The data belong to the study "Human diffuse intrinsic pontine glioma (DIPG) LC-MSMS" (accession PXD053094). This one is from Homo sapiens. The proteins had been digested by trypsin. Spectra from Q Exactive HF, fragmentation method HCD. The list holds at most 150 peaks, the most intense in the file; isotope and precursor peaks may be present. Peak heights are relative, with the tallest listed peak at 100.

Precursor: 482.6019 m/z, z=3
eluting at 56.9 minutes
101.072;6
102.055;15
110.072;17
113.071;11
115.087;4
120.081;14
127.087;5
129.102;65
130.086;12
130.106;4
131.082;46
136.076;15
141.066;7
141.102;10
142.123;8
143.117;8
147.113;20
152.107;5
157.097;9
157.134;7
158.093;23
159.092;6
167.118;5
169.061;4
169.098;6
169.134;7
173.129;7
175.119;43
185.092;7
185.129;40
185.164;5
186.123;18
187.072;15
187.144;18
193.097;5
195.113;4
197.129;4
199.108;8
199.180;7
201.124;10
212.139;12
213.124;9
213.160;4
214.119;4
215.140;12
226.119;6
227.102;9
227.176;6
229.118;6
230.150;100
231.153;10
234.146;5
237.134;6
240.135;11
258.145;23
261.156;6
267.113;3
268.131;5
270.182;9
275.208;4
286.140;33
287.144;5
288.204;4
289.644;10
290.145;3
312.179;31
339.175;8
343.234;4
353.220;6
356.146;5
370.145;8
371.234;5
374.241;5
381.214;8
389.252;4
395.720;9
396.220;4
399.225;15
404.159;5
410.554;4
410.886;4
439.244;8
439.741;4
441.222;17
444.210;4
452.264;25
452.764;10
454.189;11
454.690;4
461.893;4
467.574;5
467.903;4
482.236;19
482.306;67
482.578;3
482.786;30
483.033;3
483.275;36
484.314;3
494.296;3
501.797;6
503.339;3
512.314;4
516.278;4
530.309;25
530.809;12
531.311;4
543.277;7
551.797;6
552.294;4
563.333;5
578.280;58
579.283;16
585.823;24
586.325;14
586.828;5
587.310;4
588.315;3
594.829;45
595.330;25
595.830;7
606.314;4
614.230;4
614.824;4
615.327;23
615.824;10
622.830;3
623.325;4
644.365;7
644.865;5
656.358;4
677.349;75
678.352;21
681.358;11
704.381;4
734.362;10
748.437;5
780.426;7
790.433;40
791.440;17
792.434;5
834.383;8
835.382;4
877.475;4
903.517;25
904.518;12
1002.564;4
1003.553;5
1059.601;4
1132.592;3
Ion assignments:
ion	m/z
a2+	230.150
y5+	677.349
int GV-CO	129.102
y4+	578.280
a1+	131.082
y10++	594.829
y1+	175.119
y6+	790.433
int VEG	286.140
y2+	312.179
y7+	903.517
y10++ 13C	595.330
y9++	530.309
y7++	452.264
y10-H2O++	585.823
y1-NH3+	158.093
b2+	258.145
y5+ 13C	678.352
immonium H	110.072
y6+ 13C	791.440
y3+	441.222
y4+ 13C	579.283
int EG	187.072
int EGVL	399.225
immonium E	102.055
y10-H2O++ 13C	586.325
y9++ 13C	530.809
y7+ 13C	904.518
b2-H2O+	240.135
y7++ 13C	452.764
y4++	289.644
int VE-CO	201.124
a2+ 13C	231.153
int GVL	270.182
int GV	157.097
y6++	395.720
y5++	339.175
y11++	644.365
b5+	543.277
int LI-CO	199.180
y10++ 13C2	595.830
int VE	229.118
y8++	501.797
int VH	237.134
int LI	227.176
int VEG-H2O	268.131
y10-H2O++ 13C2	586.828
y11++ 13C	644.865
int VEG 13C	287.144
int VL-CO	185.164
int EG-H2O	169.061
y9++ 13C2	531.311
int GV-CO 13C	130.106
y9+	1059.601
b6+	656.358
b4+	444.210
y6++ 13C	396.220
int VL	213.160
y4++ 13C	290.145
Leading candidate: [Carbamidomethyl]-TVEGVLIVHEHR
Probability: 80%